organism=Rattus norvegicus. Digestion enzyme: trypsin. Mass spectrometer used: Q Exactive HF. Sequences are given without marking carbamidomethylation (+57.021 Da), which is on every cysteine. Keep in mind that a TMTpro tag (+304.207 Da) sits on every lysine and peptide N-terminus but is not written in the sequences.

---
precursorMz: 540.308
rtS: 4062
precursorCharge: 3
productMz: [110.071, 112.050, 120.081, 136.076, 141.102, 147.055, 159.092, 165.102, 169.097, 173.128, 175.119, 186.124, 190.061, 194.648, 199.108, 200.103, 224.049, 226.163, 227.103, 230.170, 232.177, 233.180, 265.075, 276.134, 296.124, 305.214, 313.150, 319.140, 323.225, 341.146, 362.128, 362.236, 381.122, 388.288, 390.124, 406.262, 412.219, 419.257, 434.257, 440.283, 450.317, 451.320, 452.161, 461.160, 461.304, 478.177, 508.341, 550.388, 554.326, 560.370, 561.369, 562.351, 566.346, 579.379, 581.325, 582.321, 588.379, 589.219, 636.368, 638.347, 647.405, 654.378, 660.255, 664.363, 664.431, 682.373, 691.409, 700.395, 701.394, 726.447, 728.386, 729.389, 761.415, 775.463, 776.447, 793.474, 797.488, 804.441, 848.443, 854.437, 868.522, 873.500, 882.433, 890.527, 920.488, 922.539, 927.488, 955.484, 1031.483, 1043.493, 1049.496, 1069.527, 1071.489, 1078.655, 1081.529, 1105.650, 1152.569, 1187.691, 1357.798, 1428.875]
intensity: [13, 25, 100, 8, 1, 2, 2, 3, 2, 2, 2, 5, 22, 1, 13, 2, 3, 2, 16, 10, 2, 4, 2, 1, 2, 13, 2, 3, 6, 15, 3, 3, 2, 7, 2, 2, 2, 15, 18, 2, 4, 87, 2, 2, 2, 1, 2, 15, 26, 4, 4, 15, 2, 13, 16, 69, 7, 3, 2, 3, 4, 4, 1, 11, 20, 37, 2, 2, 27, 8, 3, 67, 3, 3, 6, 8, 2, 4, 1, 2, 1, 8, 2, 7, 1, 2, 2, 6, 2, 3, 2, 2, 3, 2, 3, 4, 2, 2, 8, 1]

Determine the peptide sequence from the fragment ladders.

Precursor m/z 540.308, charge 3+, neutral mass 1617.902 Da.

y ladder (C-terminus first), start = water + proton (19.018):
y1 451.320: +432.302 = K(+304.21)
y2 550.388: +99.068 = V
y3 664.431: +114.043 = N
y4 793.474: +129.043 = E
y5 890.527: +97.053 = P
From the end of the y ladder to the whole peptide (MH+): 728.38 = an unassigned stretch

Series: b; read from: N-terminus; start: a proton (1.007):
b1 362.236: +361.229 = G with the terminal +304.21
b2 419.257: +57.021 = G
b3 582.321: +163.064 = Y
b4 729.389: +147.068 = F
b6 955.484: +226.095 = a gap that fits E + P (order open)
b7 1069.527: +114.043 = N
MH+ minus water minus the last b ion: 531.37 = a gap that fits K(+304.21) + V (order open)

Matched to GGYFPENVK, 1617.901 Da calc.

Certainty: 99%
Peak labels: immonium F = 120.081, y1 = 451.320, b3 = 582.321, b4 = 729.389, a4 = 701.394, a3 = 554.326, y3 = 664.431, int. PE = 227.103, b2 = 419.257, y2 = 550.388, int. PEN = 341.146, whole tag = 305.214, int. PE-CO = 199.108, y4 = 793.474, immonium Y = 136.076, y5-NH3 = 873.500, y5 = 890.527, y4-NH3 = 776.447, b6 = 955.484, y3-NH3 = 647.405, y4-H2O = 775.463, b1 = 362.236, b7 = 1069.527, a6 = 927.488, y1²⁺ = 226.163